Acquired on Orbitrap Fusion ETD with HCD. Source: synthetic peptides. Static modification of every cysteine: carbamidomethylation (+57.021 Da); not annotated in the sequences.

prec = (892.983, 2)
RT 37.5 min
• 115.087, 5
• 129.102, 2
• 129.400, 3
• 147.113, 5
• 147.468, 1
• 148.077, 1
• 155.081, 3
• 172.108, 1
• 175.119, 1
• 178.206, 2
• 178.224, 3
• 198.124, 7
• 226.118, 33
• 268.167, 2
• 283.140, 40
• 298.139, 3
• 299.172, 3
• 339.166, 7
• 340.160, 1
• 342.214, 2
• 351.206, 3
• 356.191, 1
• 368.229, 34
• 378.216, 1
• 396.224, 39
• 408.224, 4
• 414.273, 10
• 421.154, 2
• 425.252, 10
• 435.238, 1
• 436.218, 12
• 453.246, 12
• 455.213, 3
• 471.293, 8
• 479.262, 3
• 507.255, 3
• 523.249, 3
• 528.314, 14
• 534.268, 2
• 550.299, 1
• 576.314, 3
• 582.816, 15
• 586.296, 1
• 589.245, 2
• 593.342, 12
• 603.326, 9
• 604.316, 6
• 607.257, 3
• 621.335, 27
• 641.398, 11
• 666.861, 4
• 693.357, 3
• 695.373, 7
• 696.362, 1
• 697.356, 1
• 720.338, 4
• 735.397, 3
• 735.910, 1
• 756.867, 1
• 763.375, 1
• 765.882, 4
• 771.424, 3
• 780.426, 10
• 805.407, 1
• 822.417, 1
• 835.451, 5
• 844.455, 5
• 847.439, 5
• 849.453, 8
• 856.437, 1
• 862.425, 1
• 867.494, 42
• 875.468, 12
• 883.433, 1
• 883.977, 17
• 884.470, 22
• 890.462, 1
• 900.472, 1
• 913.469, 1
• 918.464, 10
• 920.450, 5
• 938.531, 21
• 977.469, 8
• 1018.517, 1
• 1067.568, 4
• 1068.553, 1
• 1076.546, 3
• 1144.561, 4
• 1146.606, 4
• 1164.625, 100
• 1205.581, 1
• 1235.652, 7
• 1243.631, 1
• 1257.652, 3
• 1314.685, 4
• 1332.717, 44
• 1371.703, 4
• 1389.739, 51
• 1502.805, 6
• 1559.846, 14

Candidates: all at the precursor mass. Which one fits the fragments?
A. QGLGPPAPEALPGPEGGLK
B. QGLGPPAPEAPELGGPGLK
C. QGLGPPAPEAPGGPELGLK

B
The b and y ions that match come to 16 for A, 23 for B and 16 for C.

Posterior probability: 0.99
Peak labels:
129.102,y1-H2O
147.113,y1
155.081,int. GP
268.167,int. LGP
298.139,int. APE
299.172,b3
339.166,b4-NH3
356.191,b4
414.273,y4
425.252,a5
435.238,b5-H2O
436.218,b5-NH3
453.246,b5
471.293,y5
528.314,y6
550.299,b6
582.816,y12++
593.342,a7
603.326,b7-H2O
621.335,b7
641.398,y7
666.861,y14++
847.439,b9
867.494,y9
883.977,p-H2O++
884.470,p-NH3++
890.462,a10
918.464,b10
938.531,y10
1067.568,y11
1068.553,y11 M+1
1144.561,b12
1146.606,y12-H2O
1164.625,y12
1235.652,y13
1257.652,b13
1332.717,y14
1371.703,b15